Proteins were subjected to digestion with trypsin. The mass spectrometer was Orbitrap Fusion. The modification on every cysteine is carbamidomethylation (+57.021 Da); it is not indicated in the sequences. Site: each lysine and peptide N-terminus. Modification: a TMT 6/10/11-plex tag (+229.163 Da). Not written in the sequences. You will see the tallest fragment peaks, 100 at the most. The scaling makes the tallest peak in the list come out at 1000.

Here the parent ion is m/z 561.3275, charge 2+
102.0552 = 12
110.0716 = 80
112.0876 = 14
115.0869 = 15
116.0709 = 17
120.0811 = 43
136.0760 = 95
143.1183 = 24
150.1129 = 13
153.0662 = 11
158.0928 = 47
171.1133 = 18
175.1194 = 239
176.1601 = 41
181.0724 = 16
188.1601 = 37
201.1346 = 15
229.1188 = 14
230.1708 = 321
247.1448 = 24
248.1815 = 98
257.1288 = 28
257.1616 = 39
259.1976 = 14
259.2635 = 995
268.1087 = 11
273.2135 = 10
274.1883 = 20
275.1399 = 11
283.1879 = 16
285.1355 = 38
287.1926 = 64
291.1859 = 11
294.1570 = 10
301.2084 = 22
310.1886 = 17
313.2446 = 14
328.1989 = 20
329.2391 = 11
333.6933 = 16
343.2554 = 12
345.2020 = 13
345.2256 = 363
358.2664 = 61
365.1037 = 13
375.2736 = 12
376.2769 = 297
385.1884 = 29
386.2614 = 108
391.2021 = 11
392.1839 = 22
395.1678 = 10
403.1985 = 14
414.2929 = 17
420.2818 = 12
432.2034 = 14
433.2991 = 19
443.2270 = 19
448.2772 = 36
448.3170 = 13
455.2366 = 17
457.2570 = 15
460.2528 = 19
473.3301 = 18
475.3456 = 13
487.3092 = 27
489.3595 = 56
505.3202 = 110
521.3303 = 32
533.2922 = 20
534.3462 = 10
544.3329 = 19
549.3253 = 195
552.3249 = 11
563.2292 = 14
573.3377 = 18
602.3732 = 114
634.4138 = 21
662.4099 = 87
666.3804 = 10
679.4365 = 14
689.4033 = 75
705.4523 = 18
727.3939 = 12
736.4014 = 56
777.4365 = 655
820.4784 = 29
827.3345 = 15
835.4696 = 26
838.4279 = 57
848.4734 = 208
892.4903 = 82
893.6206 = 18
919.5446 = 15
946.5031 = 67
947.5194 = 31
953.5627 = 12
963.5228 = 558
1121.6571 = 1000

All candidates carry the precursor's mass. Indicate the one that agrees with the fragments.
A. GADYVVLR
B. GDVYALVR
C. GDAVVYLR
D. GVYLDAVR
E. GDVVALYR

Candidate D. Ion types: b and y; matched: 3 for A, 5 for B, 3 for C, 13 for D and 3 for E.

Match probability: 0.99
Fragment assignments: 1121.6571 = p, 777.4365 = b5, 345.2256 = y3, 230.1708 = tag ion, 175.1194 = y1, 848.4734 = b6, 549.3253 = b3, 386.2614 = b2, 136.0760 = imm(Y), 662.4099 = b4, 287.1926 = b1, 358.2664 = a2, 736.4014 = y6, 158.0928 = y1-NH3, 257.1616 = y2-NH3, 521.3303 = a3, 820.4784 = a6, 835.4696 = y7, 392.1839 = internal YLD, 634.4138 = a4, 328.1989 = y3-NH3, 274.1883 = y2, 443.2270 = y4-NH3, 460.2528 = y4, 573.3377 = y5, 259.1976 = a1, 112.0876 = imm(R-NH3), 552.3249 = p-H2O^2